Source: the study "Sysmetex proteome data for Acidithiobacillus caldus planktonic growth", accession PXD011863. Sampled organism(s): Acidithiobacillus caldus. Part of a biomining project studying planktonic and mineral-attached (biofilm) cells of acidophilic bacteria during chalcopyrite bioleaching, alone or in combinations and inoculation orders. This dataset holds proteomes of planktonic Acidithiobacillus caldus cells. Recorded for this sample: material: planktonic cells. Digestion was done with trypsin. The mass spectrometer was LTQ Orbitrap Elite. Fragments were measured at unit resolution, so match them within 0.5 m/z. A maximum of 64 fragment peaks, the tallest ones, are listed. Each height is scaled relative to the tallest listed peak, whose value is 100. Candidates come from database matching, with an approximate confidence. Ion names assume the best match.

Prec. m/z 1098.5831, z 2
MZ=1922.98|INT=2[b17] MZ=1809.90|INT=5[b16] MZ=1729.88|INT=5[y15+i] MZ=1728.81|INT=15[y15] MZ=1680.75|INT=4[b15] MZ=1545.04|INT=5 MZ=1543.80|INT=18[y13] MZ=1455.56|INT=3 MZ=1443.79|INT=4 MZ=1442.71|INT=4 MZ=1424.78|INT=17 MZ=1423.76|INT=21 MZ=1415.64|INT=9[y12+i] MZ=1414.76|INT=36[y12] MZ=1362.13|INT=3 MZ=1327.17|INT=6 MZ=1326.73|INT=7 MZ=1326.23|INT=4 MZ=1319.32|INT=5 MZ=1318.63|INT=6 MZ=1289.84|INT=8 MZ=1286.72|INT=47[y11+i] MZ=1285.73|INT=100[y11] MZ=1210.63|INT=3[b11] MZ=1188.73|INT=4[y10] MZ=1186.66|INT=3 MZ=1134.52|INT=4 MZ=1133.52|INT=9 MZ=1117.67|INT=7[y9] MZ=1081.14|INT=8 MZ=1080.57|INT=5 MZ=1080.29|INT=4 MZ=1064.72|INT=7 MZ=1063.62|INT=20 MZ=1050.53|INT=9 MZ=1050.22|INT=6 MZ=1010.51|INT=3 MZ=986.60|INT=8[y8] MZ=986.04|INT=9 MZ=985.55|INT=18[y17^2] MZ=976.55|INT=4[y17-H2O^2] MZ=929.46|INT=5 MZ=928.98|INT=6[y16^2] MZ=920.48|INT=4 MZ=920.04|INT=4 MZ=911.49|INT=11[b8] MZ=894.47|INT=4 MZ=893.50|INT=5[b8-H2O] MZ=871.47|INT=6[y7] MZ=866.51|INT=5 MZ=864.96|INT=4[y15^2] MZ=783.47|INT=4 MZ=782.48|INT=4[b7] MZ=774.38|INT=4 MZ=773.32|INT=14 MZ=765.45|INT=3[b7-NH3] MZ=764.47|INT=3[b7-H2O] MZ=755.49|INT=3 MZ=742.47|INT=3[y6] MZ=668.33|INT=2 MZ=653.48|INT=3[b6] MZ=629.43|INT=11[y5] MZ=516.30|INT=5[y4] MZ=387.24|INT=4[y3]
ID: LLLQGQEEPAMDELLELVR [99%]
Calculated monoisotopic mass: 2195.1508 Da | Precursor error: +0.4 ppm | Matched intensity: 61% | Bonds covered: 15 of 18 | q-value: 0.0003 | Neutral mass: 2195.152 Da